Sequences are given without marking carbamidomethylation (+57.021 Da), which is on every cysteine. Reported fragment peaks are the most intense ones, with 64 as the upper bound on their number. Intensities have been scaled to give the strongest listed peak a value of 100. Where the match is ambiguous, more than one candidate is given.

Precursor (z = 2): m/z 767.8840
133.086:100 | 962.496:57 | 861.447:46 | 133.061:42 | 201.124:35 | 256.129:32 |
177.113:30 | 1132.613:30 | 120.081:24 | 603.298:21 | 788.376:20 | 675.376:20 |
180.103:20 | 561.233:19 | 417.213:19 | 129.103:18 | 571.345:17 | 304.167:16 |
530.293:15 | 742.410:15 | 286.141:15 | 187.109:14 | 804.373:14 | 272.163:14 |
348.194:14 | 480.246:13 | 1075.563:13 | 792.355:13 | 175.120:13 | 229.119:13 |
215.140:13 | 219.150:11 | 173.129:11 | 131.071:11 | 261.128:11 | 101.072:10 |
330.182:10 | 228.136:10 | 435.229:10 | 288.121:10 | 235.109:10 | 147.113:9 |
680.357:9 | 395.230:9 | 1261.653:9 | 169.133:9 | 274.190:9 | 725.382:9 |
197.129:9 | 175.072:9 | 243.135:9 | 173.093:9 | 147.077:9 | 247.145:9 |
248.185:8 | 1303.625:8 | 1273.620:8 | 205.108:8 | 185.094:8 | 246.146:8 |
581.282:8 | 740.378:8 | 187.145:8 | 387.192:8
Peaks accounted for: {"147.077": "a2+", "175.072": "b2+", "175.120": "y1+", "246.146": "a3+", "256.129": "b3-H2O+", "272.163": "int. GLT", "274.190": "y2+", "286.141": "int. VEG", "288.121": "int. TGE", "675.376": "y6+", "861.447": "y8+", "962.496": "y9+", "1075.563": "y10+", "1132.613": "y11+", "1261.653": "y12+"}
ID: SSVEGLTGESNLSVR
Match probability: 90%
Other possibilities: none in contention
Molecular formula: C62H107N19O26 | Bond coverage: 9 of 14 | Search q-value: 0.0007 | Protein: HTH La-type RNA-binding domain-containing protein (AXG93_3932s1120, A0A176VHF9) | Position in protein: 677-691 | Protein's organism: Marchantia polymorpha | Precursor neutral mass: 1533.753 Da | Residues the ladder does not order: G8-E9, S10-S13

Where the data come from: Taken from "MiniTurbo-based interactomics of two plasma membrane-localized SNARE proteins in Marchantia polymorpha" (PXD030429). The biological material was derived from Marchantia polymorpha. Protease for the digest: trypsin. Instrument: Q Exactive (fragmentation by HCD).